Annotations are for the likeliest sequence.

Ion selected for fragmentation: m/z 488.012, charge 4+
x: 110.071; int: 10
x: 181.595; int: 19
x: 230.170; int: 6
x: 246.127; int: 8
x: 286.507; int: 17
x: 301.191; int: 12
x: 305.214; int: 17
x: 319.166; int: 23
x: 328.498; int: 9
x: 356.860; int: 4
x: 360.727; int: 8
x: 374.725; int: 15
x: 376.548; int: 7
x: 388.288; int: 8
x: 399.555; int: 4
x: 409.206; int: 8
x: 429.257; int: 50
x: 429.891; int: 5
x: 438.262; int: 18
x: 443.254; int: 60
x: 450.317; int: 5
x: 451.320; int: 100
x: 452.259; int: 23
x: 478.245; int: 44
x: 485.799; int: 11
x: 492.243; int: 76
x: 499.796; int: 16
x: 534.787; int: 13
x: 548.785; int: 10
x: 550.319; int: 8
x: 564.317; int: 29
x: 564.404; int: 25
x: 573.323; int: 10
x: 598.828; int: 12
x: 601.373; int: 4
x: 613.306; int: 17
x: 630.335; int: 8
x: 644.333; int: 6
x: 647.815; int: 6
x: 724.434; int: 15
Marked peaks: 451.320 -> y1 +K(+304.21); 564.404 -> y2 +L; 724.434 -> y3 +C(+57.02); 492.243 -> b5^2+; 328.498 -> b5^3+; 548.785 -> b6^2+ +L; 613.306 -> b7^2+ +E; 409.206 -> b7^3+; 601.373 -> b3-H3PO4; 301.191 -> b3-H3PO4^2+; 374.725 -> b4-H3PO4^2+; 443.254 -> b5-H3PO4^2+; 499.796 -> b6-H3PO4^2+; 564.317 -> b7-H3PO4^2+; 644.333 -> b8-H3PO4^2+; 110.071 -> Imm-H; 305.214 -> whole tag
Call: (+304.21)-RAS(+79.97)FHLEC(+57.02)LK(+304.21)
Assignment confidence: secure
Modifications: a TMTpro tag on the N-terminus, phosphorylation on S3, carbamidomethylation on C8 and a TMTpro tag on K10 | Chemical formula: C71[13C]14H140N19[15N]4O24PS | Calculated mass: 1948.0251 Da | Cleavages seen: 5 of 9 | Protein's organism: Mus musculus | Observed mass: 1948.019 Da | Residues the ladder does not order: R1-H5

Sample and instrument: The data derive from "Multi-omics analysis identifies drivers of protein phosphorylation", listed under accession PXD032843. Species sampled: Mus musculus. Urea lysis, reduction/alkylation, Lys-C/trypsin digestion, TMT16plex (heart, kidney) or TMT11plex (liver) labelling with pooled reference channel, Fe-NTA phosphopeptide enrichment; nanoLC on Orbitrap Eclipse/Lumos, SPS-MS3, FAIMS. Conditions of this sample: strain: Collaborative Cross strains (mixed in multiplex); material: heart; treatment: fasted 6 hours; extract: Fe-NTA phosphopeptide enrichment; multiplexed samples: male and female mice of 58 Collaborative Cross strains plus pooled reference. The digest was prepared with trypsin. Fragmented using HCD.